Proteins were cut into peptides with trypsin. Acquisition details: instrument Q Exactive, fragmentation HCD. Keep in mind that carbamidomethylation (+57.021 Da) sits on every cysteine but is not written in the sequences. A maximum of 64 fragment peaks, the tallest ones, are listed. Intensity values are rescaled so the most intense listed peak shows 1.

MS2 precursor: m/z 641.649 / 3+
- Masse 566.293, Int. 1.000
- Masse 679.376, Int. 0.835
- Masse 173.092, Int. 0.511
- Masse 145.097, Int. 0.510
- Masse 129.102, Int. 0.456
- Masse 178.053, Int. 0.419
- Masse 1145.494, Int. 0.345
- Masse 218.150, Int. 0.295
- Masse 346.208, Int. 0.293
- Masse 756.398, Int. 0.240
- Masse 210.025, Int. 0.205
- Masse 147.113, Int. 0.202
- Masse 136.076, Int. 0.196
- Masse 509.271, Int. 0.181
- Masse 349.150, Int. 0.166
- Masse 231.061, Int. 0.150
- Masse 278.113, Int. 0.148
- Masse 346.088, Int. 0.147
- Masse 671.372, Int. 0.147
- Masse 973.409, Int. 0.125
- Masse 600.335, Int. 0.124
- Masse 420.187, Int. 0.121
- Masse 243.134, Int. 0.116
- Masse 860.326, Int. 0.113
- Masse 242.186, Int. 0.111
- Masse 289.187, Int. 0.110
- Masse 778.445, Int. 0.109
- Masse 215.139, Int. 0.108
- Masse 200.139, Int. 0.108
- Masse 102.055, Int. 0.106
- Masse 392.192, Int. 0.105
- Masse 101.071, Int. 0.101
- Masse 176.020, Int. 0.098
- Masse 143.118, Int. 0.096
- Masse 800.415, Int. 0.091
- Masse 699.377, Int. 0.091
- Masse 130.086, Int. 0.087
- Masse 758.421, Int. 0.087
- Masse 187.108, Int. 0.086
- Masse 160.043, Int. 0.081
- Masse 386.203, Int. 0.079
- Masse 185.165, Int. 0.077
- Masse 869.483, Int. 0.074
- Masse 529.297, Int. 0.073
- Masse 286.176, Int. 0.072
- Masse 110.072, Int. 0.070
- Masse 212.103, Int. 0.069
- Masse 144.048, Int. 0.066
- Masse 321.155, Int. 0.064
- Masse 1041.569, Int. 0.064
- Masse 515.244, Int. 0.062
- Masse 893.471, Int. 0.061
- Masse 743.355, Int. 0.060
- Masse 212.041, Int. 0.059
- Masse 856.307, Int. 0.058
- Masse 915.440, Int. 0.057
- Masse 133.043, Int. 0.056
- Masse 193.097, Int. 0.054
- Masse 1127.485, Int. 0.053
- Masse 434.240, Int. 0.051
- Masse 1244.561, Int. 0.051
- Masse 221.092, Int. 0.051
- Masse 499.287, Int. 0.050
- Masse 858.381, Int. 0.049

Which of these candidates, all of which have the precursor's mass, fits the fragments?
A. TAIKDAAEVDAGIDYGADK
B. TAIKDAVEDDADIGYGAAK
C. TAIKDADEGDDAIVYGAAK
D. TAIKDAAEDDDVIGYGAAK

D, TAIKDAAEDDDVIGYGAAK. In terms of matched b and y ions, the counts are 7 for A, 13 for B, 10 for C and 19 for D.

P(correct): 0.99
Labelled peaks: 147.113 = y1; 218.150 = y2; 289.187 = y3; 145.097 = y3++; 346.208 = y4; 509.271 = y5; 566.293 = y6; 679.376 = y7; 778.445 = y8; 893.471 = y9; 173.092 = b2; 286.176 = b3; 529.297 = b5; 600.335 = b6; 671.372 = b7; 800.415 = b8; 915.440 = b9; 1145.494 = b11; 1244.561 = b12; 129.102 = y1-H2O; 130.086 = y1-NH3; 200.139 = y2-H2O; 1127.485 = b11-H2O; 193.097 = GY-CO internal; 221.092 = GY internal; 231.061 = DD internal; 242.186 = IK internal; 278.113 = GYG internal; 346.088 = DDD internal; 349.150 = GYGA internal; 386.203 = KDAA internal; 102.055 = immonium E; 136.076 = immonium Y
Likely co-fragmented peptide: LEATLGPEAVQR/2 at m/z 642.35, with 243.134 = b2; 699.377 = y6; 756.398 = y7; 869.483 = y8; 1041.569 = y10